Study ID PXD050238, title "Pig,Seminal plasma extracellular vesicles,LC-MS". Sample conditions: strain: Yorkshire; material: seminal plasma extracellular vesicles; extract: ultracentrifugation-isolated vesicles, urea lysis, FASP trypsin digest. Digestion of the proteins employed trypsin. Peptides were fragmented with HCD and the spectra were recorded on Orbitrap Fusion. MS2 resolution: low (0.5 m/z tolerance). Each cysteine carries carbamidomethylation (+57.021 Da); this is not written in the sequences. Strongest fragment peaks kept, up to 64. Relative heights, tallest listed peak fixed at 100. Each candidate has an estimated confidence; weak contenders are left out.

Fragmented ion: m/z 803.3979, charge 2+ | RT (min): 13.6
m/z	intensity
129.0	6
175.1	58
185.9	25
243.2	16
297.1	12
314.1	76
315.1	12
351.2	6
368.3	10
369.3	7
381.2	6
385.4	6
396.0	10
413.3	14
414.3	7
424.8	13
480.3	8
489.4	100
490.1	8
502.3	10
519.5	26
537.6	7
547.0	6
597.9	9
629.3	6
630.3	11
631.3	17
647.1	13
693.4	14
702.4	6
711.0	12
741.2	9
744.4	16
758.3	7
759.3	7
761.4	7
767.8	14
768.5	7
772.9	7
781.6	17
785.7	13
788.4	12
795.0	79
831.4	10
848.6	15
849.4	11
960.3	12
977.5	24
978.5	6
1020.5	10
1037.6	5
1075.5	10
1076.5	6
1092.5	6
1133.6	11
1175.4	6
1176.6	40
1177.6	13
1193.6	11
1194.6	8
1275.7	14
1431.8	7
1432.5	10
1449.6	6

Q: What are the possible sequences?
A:
* ANQVTDESLESTRR (prob. 0.99)

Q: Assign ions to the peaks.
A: 175.1 y1, 519.5 y4, 761.4 y6, 848.6 y7, 424.8 y7^2, 977.5 y8, 489.4 y8^2, 1092.5 y9, 547.0 y9^2, 1193.6 y10, 647.1 y11^2, 711.0 y12^2, 767.8 y13^2, 185.9 b2, 314.1 b3, 413.3 b4, 629.3 b6, 758.3 b7, 1275.7 b12, 1431.8 b13, 502.3 y4-17, 630.3 y5-18, 631.3 y5-17, 744.4 y6-17, 1075.5 y9-17, 1175.4 y10-18, 1176.6 y10-17, 297.1 b3-17, 396.0 b4-17, 741.2 b7-17, 385.4 a4, 978.5 y8 13C, 1076.5 y9-17 13C, 1177.6 y10-17 13C, 1194.6 y10 13C

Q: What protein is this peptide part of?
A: Synaptosomal-associated protein (SNAP23, A0A287AHK8), residues 13 to 26.